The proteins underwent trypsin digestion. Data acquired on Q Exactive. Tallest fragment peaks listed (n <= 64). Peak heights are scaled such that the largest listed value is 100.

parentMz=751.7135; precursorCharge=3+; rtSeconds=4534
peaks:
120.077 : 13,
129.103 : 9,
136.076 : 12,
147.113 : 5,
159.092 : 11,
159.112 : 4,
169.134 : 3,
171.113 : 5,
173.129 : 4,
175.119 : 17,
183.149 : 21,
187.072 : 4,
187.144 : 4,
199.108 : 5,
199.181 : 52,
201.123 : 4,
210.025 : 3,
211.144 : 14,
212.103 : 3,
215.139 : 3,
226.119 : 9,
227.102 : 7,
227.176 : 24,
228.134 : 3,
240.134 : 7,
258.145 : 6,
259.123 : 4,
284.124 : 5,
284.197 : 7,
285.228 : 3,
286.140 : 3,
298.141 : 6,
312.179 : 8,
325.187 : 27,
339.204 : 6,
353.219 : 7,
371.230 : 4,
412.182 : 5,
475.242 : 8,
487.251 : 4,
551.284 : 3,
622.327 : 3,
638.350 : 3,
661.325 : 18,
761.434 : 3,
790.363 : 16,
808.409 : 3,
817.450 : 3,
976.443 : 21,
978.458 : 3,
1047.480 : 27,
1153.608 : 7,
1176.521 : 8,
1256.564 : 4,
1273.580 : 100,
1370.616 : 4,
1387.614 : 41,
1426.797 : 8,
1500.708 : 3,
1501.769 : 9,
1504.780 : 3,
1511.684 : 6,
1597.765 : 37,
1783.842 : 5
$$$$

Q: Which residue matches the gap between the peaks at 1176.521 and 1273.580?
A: The spacing of 97.059 matches proline (P), whose residue mass is 97.053.

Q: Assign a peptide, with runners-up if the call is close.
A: LLGSVGEPINPEAWEWYHR
Assignment confidence: 0.99
Not ruled out: -

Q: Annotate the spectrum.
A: 175.12 y1 +R | 312.18 y2 +H | 475.24 y3 +Y | 661.33 y4 +W | 790.36 y5 +E | 976.44 y6 +W | 1047.48 y7 +A | 1176.52 y8 +E | 1273.58 y9 +P | 1387.61 y10 +N | 1500.71 y11 +I | 1597.77 y12 +P | 1783.84 y14 +GE | 227.18 b2 +LL | 284.20 b3 +G | 371.23 b4 +S | 1256.56 y9-NH3 | 353.22 b4-H2O | 638.35 b7-H2O | 199.18 a2 | 171.11 int(LG) | 183.15 int(PI-CO) | 187.07 int(GE) | 199.11 int(EP-CO) | 211.14 int(PI) | 212.10 int(NP) | 227.10 int(EP) | 228.13 int(IN) | 240.13 int(LGS-H2O) | 258.15 int(LGS) | 284.12 int(GEP) | 286.14 int(VGE) | 298.14 int(PEA) | 325.19 int(PIN) | 412.18 int(NPEA) | 551.28 int(PINPE) | 136.08 immonium Y | 159.09 immonium W

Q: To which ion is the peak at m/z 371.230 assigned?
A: That's b4 at m/z 371.230, in other words the first 4 residues (LLGS), charge 1+.

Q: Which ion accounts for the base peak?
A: Ion: y9. m/z: 1273.580. Corresponds to the last 9 residues (PEAWEWYHR), charge 1+.